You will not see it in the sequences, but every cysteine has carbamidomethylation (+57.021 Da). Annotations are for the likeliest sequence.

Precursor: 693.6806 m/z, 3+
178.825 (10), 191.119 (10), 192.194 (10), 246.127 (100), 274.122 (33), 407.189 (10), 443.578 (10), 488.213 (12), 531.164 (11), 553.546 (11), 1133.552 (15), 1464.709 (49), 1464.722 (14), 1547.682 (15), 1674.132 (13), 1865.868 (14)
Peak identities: 1133.55 -> y9 | 1464.72 -> y12 +PYA | 274.12 -> b2 +CI | 246.13 -> a2 | 407.19 -> int YKD
ID: CILLDPYANAFYKDFTK
ID confidence: 0.60
Alternative assignments: other 0.40
Observed mass: 2078.020 Da

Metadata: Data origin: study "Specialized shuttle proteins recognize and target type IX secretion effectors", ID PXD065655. Sample origin: Flavobacterium johnsoniae. Sample conditions: strain: CJ1827 (streptomycin-resistant derivative of ATCC 17061); material: cell lysate; medium: Casitone Yeast Extract (CYE); extract: anti-GFP co-immunoprecipitation after DSSO cross-linking. Protein digestion was performed with trypsin. Mass spectrometer: Q Exactive Plus. Where isotope peaks gave a fragment's charge, it was converted to its singly charged m/z.